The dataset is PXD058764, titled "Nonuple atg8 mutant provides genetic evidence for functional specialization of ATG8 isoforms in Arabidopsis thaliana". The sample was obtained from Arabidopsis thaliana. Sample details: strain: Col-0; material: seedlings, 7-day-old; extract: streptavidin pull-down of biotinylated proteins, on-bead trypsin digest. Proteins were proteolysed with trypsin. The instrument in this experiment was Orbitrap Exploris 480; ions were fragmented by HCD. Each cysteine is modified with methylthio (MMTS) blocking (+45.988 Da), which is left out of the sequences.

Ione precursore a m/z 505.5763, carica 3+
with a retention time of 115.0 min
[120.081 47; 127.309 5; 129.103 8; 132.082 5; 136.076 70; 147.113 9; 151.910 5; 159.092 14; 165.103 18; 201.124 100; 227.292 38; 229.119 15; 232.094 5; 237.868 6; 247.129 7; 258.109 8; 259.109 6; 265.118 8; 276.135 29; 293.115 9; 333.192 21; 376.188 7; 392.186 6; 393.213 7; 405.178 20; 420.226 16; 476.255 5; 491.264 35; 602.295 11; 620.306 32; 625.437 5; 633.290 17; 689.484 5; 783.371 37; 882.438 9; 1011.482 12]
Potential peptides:
1. DIFQEVYEASWK (almost certain, 99%)
Formula: C71H99N15O22 | Intensity explained: 82% | Species: Arabidopsis thaliana | Observed mass: 1513.707 Da | Order not fixed by the main ion series: D1-I2
Peak annotations:
y1	147.113
y2	333.192
y3	420.226
y4	491.264
y5	620.306
y6	783.371
y6^2	392.186
y7	882.438
y8	1011.482
b2	229.119
b3	376.188
b5	633.290
y1-H2O	129.103
y5-H2O	602.295
a2	201.124
internal-QE	258.109
internal-YE-CO	265.118
internal-FQ	276.135
internal-YE	293.115
internal-FQE	405.178
imm F	120.081
imm Y	136.076
imm W	159.092